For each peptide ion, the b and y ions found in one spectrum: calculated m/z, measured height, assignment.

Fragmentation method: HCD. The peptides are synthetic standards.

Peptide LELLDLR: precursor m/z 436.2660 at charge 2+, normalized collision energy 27
758.441 | 30 "y6"
629.398 | 100 "y5"
516.314 | 25 "y4"
403.230 | 15 "y3"
356.218 | 6 "b3"
315.203 | 2 "y5^2"
288.203 | 48 "y2"
243.134 | 55 "b2"
175.119 | 4 "y1"

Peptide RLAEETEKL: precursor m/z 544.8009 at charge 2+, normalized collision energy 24
957.500 | 8 "b8"
932.494 | 1 "y8"
829.405 | 100 "b7"
700.362 | 19 "b6"
619.330 | 3 "y5"
599.315 | 13 "b5"
490.287 | 5 "y4"
479.254 | 10 "b8^2"
470.272 | 7 "b4"
389.239 | 3 "y3"
341.230 | 2 "b3"
260.197 | 21 "y2"
132.102 | 5 "y1"

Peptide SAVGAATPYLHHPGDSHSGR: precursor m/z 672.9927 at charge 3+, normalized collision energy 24
949.423 | 2 "y9"
929.951 | 15 "y18^2"
921.930 | 2 "b19^2"
880.417 | 100 "y17^2"
851.906 | 20 "y16^2"
816.387 | 44 "y15^2"
812.365 | 8 "y8"
781.373 | 27 "b16^2"
780.869 | 41 "y14^2"
730.345 | 49 "y13^2"
658.290 | 1 "y6"
655.341 | 2 "b8"
603.307 | 1 "b12^2"
558.288 | 4 "b7"
543.745 | 2 "y10^2"
543.263 | 5 "y5"
475.215 | 2 "y9^2"
457.241 | 6 "b6"
406.686 | 6 "y8^2"
386.203 | 8 "b5"
315.166 | 6 "b4"
258.145 | 15 "b3"
175.119 | 2 "y1"
159.076 | 18 "b2"